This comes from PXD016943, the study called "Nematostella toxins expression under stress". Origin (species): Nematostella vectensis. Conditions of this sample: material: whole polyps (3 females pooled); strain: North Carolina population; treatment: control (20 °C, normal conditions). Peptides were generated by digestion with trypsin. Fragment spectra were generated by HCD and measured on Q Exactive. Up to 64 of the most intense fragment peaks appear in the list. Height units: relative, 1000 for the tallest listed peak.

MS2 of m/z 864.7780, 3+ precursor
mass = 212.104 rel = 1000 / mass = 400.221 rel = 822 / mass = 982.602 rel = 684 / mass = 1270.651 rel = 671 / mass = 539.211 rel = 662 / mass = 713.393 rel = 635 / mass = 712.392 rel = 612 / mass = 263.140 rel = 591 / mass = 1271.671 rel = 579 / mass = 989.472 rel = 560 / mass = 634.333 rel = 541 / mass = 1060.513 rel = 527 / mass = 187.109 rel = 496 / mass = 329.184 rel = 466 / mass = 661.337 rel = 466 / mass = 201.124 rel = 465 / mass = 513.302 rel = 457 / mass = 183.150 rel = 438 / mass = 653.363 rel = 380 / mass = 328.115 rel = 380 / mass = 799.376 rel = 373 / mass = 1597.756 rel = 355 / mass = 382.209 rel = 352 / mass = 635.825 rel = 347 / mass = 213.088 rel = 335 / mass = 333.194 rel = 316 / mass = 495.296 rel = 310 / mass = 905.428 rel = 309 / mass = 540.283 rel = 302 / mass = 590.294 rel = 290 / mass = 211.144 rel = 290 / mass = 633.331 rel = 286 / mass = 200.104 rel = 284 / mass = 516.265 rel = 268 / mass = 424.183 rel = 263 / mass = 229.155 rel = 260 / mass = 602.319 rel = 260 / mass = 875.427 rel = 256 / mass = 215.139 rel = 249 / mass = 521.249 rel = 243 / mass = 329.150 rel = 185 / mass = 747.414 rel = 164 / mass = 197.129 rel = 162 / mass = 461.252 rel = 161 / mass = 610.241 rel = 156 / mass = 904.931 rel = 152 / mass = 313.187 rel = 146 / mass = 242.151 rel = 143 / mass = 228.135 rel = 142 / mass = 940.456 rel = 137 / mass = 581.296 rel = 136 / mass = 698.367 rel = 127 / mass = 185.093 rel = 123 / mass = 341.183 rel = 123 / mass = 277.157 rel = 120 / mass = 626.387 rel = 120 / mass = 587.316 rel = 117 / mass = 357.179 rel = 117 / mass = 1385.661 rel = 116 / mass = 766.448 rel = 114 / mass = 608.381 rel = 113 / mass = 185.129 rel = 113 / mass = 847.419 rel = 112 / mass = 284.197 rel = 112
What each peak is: 333.194 is y2 +WK; 461.252 is y3 +Q; 590.294 is y4 +E; 661.337 is y5 +A; 875.427 is y7 +DV; 989.472 is y8 +N; 1060.513 is y9 +A; 1270.651 is y11 +PL; 635.825 is y11++; 1385.661 is y12 +D; 1597.756 is y14 +PD; 799.376 is y14++; 904.931 is y16++ +PN; 940.456 is y17++ +A; 201.124 is b2 +SI; 329.184 is b3 +Q; 400.221 is b4 +A; 513.302 is b5 +L; 626.387 is b6 +L; 382.209 is b4-H2O; 495.296 is b5-H2O; 608.381 is b6-H2O; 766.448 is b8-H2O; 313.187 is internal-IQA; 328.115 is internal-PDD; 424.183 is internal-PNPD; 539.211 is internal-PNPDD; 905.428 is y16++ iso1
Shortlist:
1. SIQALLSAPNPDDPLANDVAEQWK (99%)
Monoisotopic mass: 2591.2867 Da | Error: +9.8 ppm | Source protein: UBC core domain-containing protein (NEMVEDRAFT_v1g137658, A7S6Q0) | Location: 109-132 | Stretches of unproven order: S1-I2, P9-N10, P11-D12, P14-L15, D18-V19, W23-K24